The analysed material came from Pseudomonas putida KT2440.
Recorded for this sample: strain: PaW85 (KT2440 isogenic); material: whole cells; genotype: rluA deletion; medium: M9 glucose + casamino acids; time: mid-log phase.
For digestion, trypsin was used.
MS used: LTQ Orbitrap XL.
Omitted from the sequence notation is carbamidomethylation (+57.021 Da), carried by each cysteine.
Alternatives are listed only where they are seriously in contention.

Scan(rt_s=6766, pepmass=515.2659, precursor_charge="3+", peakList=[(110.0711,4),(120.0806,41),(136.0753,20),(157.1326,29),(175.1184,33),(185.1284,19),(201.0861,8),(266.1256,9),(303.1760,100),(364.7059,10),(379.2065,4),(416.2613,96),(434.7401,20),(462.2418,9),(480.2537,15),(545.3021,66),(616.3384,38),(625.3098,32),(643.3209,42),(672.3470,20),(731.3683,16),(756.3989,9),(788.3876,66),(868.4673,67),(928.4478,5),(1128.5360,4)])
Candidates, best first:
#1 AGHLTYLGDAEIGAR: high
Formula: C67H106N20O22; Monoisotopic mass: 1542.7791 Da; Bonds covered: 11 of 14; Protein match: Bifunctional protein GlmU (glmU, Q88BX6); Organism: Pseudomonas putida
Matched peaks: 110.07 imm. H; 136.08 imm. Y; 175.12 y1; 201.09 internal AE; 266.13 b3; 303.18 y3; 379.21 b4; 416.26 y4; 462.24 b5-H2O; 480.25 b5; 545.30 y5; 616.34 y6; 625.31 b6-H2O; 643.32 b6; 731.37 y7; 756.40 b7; 788.39 y8; 928.45 b9; 1128.54 b11